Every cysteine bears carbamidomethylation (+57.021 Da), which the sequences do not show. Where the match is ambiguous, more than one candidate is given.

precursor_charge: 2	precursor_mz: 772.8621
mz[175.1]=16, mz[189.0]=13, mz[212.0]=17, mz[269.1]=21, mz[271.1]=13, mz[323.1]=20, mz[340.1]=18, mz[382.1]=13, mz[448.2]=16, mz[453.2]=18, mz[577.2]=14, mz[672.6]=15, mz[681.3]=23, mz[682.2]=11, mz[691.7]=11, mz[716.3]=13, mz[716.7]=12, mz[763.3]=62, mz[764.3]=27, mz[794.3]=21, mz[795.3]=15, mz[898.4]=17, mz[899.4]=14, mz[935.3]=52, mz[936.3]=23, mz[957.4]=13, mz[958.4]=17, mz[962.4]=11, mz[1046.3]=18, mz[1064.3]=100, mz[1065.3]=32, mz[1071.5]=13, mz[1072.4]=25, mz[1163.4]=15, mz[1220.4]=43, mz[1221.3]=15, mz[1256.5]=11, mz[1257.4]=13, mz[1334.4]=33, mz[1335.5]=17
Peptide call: LPNGVEGDWECIR 0.99
Modified residues: only the fixed ones | Monoisotopic mass: 1543.7089 Da | Error: +0.5 ppm | Intensity explained: 60% | Bond coverage: 11 of 12 | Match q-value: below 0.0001 | Source protein: NUDIX hydrolase (Tery_1124, Q116T8) | Residues: 42-54 | Protein's organism: Trichodesmium erythraeum | Residues whose order the peaks leave open: G7-D8
Fragment ions: y1 (175.1), y2-NH3 (271.1), b4 (382.1), y3 (448.2), a5 (453.2), y4 (577.2), y12++ (716.3), y5 (763.3), y7 (935.3), y7 M+1 (936.3), y8-H2O (1046.3), y8 (1064.3), y8 M+1 (1065.3), y9 (1163.4), y10 (1220.4), y10 M+1 (1221.3), b11 (1257.4), y11 (1334.4), y11 M+1 (1335.5)

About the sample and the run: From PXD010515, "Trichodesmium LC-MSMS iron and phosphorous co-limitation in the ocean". The sample was prepared from Trichodesmium erythraeum IMS101. The sample: strain: IMS101. Proteolysis was carried out with trypsin. Tandem mass spectra were obtained on Orbitrap Fusion. Expect fragment mass errors of up to 0.5 m/z.